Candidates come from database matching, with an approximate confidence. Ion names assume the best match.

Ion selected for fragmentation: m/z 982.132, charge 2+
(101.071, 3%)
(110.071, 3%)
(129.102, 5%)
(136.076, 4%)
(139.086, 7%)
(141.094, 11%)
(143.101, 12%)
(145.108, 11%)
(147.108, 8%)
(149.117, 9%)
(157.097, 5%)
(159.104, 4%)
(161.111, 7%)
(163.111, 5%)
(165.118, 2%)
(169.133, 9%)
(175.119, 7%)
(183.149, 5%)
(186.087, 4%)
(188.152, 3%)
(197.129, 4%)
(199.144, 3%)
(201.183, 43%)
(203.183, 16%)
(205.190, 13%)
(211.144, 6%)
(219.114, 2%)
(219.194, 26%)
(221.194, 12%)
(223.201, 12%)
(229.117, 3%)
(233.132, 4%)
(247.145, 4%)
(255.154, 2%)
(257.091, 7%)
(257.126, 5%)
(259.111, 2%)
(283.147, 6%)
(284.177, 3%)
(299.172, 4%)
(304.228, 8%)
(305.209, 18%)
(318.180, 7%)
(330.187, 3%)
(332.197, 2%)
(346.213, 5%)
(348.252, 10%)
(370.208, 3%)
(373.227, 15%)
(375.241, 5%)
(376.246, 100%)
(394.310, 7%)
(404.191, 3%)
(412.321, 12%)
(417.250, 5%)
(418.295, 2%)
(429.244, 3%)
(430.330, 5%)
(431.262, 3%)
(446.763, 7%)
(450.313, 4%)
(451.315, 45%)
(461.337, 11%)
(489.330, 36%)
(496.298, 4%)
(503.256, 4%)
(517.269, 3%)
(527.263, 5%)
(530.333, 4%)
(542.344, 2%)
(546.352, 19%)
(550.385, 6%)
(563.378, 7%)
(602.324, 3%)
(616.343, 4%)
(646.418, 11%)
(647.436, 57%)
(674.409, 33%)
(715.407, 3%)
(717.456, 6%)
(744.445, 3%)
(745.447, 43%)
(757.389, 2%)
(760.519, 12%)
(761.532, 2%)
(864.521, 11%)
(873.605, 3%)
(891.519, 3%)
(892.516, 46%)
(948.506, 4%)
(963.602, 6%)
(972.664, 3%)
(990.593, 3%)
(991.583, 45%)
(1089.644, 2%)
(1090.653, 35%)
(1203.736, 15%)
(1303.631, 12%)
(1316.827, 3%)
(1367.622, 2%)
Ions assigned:
376.25 → b1
647.44 → y3
892.52 → b6
991.58 → b7
451.32 → y1
745.45 → b5
489.33 → b2
1090.65 → b8
674.41 → b4
546.35 → b3
305.21 → tag ion
1203.74 → b9
760.52 → y4
461.34 → a2
646.42 → a4
864.52 → a6
348.25 → a1
169.13 → int. PV-CO
318.18 → int. AFV
211.14 → int. LP
717.46 → a5
550.39 → y2
346.21 → int. FVV
183.15 → int. LP-CO
417.25 → int. AFVV
186.09 → int. GQ
247.15 → int. FV
197.13 → int. PV
299.17 → int. IGQ
1316.83 → b10
404.19 → int. GQAF
101.07 → immonium Q
972.66 → y6
873.61 → y5
370.21 → int. IGQA
199.14 → int. VV
Possible peptides:
- [+304.2054]-AIGQAFVVLLPVK[+304.2054] | confident, 99%
Chemical formula: C80[13C]14H159N21[15N]2O21
Monoisotopic mass: 1962.2491 Da
Bonds covered: 12 of 12
Protein match: GMP synthase [glutamine-hydrolyzing] (PHATRDRAFT_27735, B7G0I5)
Taxon: Phaeodactylum tricornutum
Measured neutral mass: 1962.249 Da
Stretches of unproven order: none

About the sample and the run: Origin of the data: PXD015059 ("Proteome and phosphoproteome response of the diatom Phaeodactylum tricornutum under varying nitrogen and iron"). Sample source (organism): Phaeodactylum tricornutum. Sample conditions: material: cells. The proteins had been digested by trypsin. Measurements were performed with LTQ Orbitrap Velos as the instrument.